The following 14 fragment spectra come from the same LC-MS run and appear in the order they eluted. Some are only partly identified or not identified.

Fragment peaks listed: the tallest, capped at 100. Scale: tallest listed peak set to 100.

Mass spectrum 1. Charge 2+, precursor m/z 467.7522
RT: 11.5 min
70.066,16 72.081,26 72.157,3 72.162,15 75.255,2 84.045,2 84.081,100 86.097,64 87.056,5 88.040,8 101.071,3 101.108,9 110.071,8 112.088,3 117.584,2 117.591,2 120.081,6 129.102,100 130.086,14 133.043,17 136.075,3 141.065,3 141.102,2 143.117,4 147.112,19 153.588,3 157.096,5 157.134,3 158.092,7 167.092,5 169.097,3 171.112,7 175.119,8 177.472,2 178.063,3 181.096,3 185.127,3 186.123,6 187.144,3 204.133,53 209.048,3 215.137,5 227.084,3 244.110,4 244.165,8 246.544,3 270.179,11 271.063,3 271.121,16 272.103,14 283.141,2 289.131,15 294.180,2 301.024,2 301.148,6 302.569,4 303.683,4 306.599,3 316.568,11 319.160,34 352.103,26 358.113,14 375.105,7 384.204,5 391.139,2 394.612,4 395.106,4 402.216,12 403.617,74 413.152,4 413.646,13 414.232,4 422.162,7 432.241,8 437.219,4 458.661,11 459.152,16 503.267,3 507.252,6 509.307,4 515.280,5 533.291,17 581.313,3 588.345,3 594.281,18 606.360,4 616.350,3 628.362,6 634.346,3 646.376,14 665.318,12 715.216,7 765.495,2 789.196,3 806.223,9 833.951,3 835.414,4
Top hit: VGLASSSASR - 70%; something unlisted - 30%
Fragment annotation:
- imm. V, 72.081
- imm. L/I, 86.097
- imm. R-17, 112.088
- a2, 129.102
- b2, 157.096
- y1-17, 158.092
- y1, 175.119
- b3, 270.179
- y6-17(2+), 289.131
- y5, 507.252
- b6, 515.280
- y6, 594.281
- y7, 665.318
- y9, 835.414

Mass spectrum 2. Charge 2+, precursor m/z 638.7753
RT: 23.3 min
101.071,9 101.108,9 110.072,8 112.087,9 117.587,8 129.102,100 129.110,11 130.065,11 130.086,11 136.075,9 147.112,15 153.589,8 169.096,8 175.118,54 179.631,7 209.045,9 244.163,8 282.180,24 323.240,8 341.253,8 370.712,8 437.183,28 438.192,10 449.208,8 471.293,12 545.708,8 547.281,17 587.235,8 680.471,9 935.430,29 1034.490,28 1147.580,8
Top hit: unassigned

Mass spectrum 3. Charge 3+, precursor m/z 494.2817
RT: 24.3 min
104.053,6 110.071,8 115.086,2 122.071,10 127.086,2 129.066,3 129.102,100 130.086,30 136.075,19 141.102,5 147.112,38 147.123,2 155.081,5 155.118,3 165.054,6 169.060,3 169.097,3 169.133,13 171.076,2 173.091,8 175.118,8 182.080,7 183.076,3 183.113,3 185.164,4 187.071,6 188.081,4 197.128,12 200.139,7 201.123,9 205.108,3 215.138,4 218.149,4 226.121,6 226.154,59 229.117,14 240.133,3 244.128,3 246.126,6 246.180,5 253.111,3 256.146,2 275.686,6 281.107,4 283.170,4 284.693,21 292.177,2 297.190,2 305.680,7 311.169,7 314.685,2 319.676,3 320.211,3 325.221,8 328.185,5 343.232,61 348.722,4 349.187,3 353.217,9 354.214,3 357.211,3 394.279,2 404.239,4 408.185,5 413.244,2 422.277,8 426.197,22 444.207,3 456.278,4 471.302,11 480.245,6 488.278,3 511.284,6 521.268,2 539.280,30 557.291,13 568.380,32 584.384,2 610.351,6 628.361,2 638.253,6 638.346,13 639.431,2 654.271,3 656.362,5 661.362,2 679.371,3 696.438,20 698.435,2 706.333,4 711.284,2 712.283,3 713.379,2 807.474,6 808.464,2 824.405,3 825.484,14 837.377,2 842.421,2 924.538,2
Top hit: EAKDLVEGAPKPVK - 99%
Elemental formula: C66H113N17O21
Bonds covered: 9 of 13
Fragment annotation:
- int(GA), 129.066
- y1-18, 129.102
- y1-17, 130.086
- int(AP-28), 141.102
- y1, 147.112
- int(EG-18), 169.060
- int(AP), 169.097
- int(PV-28), 169.133
- a2, 173.091
- b2-18, 183.076
- int(EG), 187.071
- int(PV), 197.128
- int(AK), 200.139
- int(DL-28), 201.123
- int(PK), 226.154
- int(DL), 229.117
- int(KD), 244.128
- y2, 246.180
- y5(2+), 284.693
- int(APK), 297.190
- b3-18, 311.169
- b6-18(2+), 319.676
- y6(2+), 320.211
- y3-18, 325.221
- int(DLV), 328.185
- y3, 343.232
- y7(2+), 348.722
- int(GAPK), 354.214
- int(KDL), 357.211
- y8-18(2+), 404.239
- y8(2+), 413.244
- int(PKPV), 422.277
- b4-18, 426.197
- b4, 444.207
- int(KDLV), 456.278
- prec-18(3+), 488.278
- b5-18, 539.280
- b5, 557.291
- y5, 568.380
- a6, 628.361
- b6-18, 638.346
- b6, 656.362
- y7, 696.438
- y8-18, 807.474
- b8-18, 824.405
- y8, 825.484
- b8, 842.421

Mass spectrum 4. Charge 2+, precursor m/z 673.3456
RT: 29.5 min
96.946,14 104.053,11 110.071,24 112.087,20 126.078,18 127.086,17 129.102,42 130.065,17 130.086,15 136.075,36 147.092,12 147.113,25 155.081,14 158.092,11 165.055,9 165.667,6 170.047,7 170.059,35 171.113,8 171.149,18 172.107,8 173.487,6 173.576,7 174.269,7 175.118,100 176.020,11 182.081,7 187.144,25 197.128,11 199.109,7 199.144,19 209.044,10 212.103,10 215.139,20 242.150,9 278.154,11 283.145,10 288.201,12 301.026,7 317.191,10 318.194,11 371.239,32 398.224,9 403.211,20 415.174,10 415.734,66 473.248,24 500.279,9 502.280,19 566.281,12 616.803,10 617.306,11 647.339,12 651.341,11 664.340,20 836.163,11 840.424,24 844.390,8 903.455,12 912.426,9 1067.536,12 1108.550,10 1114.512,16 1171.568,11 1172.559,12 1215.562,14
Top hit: ITGEDATRVPMR - 95%
Elemental formula: C55H96N18O19S
Bonds covered: 7 of 11
Fragment annotation:
- imm. M, 104.053
- imm. R-17, 112.087
- y1-17, 158.092
- y1, 175.118
- a2, 187.144
- b2-18, 197.128
- b2, 215.139
- y3, 403.211
- y7(2+), 415.734
- y8(2+), 473.248
- y4, 502.280
- y10(2+), 566.281
- y11(2+), 616.803
- y11(2+) 13C, 617.306
- prec-18(2+), 664.340
- b11, 1171.568
- y11-17, 1215.562

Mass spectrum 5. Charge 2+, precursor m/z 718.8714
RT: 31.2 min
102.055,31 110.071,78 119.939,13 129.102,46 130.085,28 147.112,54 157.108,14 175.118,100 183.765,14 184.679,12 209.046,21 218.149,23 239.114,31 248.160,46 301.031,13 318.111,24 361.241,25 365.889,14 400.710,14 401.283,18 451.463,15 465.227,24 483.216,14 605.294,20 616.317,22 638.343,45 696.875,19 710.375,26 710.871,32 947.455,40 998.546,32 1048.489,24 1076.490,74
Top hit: RGMTAVTTEELTK - 90%
Elemental formula: C59H105N17O22S
Bonds covered: 5 of 12
Fragment annotation:
- imm. E, 102.055
- y1-18, 129.102
- y1-17, 130.085
- y1, 147.112
- y2, 248.160
- y3, 361.241
- b8-18(2+), 400.710
- b9-18(2+), 465.227
- b6, 616.317
- b9, 947.455
- b10, 1076.490

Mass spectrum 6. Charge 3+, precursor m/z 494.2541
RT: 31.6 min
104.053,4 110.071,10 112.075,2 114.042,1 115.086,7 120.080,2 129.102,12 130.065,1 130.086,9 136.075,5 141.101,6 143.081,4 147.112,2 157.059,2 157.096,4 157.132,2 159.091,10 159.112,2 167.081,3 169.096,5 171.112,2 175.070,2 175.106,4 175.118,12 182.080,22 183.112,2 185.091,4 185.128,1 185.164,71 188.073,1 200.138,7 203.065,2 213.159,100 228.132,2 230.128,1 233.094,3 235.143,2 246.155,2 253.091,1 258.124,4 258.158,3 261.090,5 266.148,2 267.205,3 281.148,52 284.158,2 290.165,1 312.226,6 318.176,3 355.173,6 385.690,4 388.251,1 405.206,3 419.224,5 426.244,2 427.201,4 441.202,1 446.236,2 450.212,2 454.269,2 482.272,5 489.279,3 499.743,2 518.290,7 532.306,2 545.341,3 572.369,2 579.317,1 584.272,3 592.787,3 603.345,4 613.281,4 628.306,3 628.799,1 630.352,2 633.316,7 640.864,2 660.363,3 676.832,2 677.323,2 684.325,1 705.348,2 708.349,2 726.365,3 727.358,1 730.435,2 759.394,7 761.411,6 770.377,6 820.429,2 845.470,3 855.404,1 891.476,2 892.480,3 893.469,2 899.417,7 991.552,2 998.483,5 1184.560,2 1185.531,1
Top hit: KPAWVEHDLTER - 99%
Elemental formula: C66H101N19O20
Bonds covered: 10 of 11
Fragment annotation:
- imm. H, 110.071
- imm. W, 159.091
- y1, 175.118
- y6(2+), 385.690
- y3, 405.206
- y7-18(2+), 441.202
- y7(2+), 450.212
- y8(2+), 499.743
- y4, 518.290
- y9-17(2+), 584.272
- y9(2+), 592.787
- y10(2+), 628.306
- y5, 633.316
- y11(2+), 676.832
- y6, 770.377
- y7, 899.417
- y8, 998.483
- y9, 1184.560

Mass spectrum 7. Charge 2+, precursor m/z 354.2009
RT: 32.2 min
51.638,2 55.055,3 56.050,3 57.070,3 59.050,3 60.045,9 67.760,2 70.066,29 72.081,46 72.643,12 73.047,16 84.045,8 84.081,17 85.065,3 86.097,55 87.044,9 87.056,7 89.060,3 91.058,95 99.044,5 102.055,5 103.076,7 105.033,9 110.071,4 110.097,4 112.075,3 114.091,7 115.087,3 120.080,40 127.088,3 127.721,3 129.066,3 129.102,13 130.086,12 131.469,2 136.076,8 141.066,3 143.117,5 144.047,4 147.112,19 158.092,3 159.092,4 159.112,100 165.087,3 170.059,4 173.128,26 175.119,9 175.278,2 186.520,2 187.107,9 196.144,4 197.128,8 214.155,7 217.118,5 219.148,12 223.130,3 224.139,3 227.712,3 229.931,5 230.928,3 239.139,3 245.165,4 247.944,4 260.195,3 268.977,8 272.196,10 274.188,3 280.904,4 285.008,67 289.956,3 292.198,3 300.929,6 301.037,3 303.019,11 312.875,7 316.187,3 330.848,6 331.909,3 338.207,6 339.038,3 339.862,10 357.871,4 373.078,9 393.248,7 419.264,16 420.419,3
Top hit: not identified

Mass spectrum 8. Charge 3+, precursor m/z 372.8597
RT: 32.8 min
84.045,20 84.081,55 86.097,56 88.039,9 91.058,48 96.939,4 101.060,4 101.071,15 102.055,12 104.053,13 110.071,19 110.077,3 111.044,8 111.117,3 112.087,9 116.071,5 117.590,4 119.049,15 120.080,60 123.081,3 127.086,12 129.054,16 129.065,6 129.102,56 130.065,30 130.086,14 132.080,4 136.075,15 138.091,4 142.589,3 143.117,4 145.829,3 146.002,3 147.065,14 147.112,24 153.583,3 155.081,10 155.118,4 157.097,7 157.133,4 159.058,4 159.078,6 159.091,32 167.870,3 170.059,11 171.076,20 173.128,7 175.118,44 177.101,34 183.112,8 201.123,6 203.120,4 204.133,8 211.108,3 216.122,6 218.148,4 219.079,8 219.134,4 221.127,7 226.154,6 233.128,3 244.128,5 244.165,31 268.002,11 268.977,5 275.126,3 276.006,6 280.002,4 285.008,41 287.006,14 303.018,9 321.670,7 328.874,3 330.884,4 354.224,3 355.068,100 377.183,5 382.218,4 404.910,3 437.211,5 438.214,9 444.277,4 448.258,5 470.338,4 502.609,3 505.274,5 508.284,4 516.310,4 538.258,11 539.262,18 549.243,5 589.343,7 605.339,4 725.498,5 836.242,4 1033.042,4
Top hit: KDDGAWSIPK - 35%; something unlisted - 65%
Fragment annotation:
- imm. K-17, 84.081
- imm. L/I, 86.097
- imm. D, 88.039
- y1-18, 129.102
- y1-17, 130.086
- y1, 147.112
- imm. W, 159.091
- b3-18(2+), 171.076
- y2-18, 226.154
- b2, 244.128
- y2, 244.165
- b8(2+), 437.211
- y4, 444.277

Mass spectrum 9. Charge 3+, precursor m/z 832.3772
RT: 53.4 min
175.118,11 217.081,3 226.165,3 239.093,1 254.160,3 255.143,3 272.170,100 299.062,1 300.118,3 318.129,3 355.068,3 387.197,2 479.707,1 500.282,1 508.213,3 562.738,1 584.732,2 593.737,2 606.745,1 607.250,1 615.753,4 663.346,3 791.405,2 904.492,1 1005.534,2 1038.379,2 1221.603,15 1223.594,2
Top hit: unidentified

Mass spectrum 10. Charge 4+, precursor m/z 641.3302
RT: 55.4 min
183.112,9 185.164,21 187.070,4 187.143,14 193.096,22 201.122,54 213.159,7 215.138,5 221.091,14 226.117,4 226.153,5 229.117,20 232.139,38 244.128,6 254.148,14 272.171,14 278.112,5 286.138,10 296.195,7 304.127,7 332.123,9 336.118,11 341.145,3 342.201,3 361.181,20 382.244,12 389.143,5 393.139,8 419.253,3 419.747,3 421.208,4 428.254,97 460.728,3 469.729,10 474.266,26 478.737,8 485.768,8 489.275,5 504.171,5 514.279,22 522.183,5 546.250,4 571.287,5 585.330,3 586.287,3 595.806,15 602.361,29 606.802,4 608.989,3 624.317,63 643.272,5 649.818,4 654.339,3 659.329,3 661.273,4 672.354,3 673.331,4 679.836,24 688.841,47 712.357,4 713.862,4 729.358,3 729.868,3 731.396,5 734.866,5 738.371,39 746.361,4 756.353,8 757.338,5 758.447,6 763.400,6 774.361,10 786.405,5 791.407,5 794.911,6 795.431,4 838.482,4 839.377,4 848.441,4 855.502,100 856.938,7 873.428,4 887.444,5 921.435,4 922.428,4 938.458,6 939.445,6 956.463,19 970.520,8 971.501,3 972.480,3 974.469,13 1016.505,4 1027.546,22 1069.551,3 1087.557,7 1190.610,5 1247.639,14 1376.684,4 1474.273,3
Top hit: none found

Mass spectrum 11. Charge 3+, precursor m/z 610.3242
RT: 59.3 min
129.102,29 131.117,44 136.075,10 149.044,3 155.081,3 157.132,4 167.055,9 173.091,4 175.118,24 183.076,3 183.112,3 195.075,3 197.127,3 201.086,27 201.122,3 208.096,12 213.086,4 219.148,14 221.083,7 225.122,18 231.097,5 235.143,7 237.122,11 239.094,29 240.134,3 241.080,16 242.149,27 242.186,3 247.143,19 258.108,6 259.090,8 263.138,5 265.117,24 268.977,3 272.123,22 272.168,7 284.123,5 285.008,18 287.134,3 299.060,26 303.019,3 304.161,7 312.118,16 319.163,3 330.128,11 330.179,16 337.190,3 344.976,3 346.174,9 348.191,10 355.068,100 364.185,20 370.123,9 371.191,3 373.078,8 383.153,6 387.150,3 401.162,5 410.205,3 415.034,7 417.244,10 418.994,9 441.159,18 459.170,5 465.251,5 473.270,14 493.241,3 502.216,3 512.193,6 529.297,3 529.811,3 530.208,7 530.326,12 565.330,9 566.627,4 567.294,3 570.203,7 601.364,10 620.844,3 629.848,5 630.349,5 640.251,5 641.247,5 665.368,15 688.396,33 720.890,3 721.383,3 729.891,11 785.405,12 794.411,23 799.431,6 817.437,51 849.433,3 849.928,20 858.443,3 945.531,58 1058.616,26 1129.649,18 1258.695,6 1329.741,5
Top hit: LQEEAEAIKESALLER - 99%
Elemental formula: C78H133N21O29
Bonds covered: 15 of 15
Fragment annotation:
- y1, 175.118
- b2-17, 225.122
- b2, 242.149
- int(AEA), 272.123
- y2-17, 287.134
- y2, 304.161
- int(EEA-18), 312.118
- int(EEA), 330.128
- b3, 371.191
- int(QEE), 387.150
- int(EAEA), 401.162
- y3, 417.244
- int(EEAE), 459.170
- y8(2+), 473.270
- y9(2+), 529.811
- y4, 530.326
- y10(2+), 565.330
- y5, 601.364
- y11-18(2+), 620.844
- y11(2+), 629.848
- y11(2+) 13C, 630.349
- y12(2+), 665.368
- y6, 688.396
- y13-18(2+), 720.890
- y13-17(2+), 721.383
- y13(2+), 729.891
- y14-18(2+), 785.405
- y14(2+), 794.411
- y7-18, 799.431
- y7, 817.437
- y15-18(2+), 849.433
- y15-17(2+), 849.928
- y15(2+), 858.443
- y8, 945.531
- y9, 1058.616
- y10, 1129.649
- y11, 1258.695
- y12, 1329.741

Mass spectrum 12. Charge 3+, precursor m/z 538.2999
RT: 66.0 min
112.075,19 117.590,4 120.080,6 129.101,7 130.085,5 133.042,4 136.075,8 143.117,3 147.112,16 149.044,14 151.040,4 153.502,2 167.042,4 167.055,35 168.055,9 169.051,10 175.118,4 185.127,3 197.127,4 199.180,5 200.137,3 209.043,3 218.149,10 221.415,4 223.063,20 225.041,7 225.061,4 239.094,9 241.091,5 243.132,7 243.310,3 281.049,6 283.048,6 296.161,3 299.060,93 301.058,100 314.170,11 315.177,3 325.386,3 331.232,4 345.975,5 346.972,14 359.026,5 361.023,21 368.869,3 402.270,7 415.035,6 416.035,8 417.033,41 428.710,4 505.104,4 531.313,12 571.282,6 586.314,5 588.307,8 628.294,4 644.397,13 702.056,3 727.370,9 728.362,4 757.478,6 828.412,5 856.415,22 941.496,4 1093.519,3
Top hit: none found

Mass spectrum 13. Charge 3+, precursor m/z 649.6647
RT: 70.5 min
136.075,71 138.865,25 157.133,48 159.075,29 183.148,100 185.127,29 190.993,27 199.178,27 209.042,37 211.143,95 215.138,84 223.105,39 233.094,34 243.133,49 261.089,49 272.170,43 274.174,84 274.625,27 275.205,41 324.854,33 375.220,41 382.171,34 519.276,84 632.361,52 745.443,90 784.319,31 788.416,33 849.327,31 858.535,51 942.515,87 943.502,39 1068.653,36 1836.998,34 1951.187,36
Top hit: no peptide assigned

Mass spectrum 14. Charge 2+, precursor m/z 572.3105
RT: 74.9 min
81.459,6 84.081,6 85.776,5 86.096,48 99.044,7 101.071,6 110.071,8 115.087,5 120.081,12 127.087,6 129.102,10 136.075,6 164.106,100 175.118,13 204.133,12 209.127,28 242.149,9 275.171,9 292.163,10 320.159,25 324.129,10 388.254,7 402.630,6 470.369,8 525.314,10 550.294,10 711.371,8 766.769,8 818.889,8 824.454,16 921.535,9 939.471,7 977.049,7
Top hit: no reliable match

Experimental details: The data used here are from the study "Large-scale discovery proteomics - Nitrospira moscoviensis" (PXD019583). The specimen is from Nitrospira moscoviensis. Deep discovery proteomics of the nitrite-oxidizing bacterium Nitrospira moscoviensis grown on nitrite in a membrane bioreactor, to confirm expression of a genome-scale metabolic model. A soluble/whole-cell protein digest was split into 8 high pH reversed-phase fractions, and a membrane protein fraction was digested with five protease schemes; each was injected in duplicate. Cleavage enzyme: trypsin. Acquisition was done on Q Exactive.